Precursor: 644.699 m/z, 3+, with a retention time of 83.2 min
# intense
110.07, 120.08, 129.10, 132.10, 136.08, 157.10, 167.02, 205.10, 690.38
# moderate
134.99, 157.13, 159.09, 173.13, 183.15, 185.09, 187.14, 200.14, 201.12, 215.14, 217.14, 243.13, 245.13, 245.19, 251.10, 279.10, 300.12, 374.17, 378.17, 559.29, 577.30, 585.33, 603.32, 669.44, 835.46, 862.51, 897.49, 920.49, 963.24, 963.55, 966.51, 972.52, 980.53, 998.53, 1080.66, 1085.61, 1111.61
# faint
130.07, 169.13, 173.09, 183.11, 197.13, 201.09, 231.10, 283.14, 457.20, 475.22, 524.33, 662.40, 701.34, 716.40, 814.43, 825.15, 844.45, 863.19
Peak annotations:
  132.10 y1
  245.19 y2
  279.10 b2
  378.17 b3
  577.30 b5
  690.38 b6
  844.45 b8
  972.52 b9
  559.29 b5-18
  251.10 a2
  283.14 PGQ internal
  374.17 PFE internal
  475.22 PFET internal
  120.08 imm F
  136.08 imm Y
Assignment: DYVKALPGQLKPFETLL (confidence 0.99)
Modifications: none
Elemental formula: C92H146N20O25
Monoisotopic mass: 1931.0768 Da
Protein's organism: Homo sapiens
Neutral mass: 1931.075 Da

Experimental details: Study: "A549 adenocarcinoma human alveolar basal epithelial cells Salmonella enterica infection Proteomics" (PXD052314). Organisms in this study: Escherichia coli and Homo sapiens. A549 cells infected with Salmonella enterica; MAPP proteasome-peptide isolation, proteasome pull-down and whole-cell extract; trypsin digestion for shotgun; label-free LC-MS/MS on Orbitrap Exploris 480. Recorded for this sample: strain: A549; material: cells. Digestion protocol: none (no protease). The spectra come from Orbitrap Exploris 480, and fragmentation was by HCD.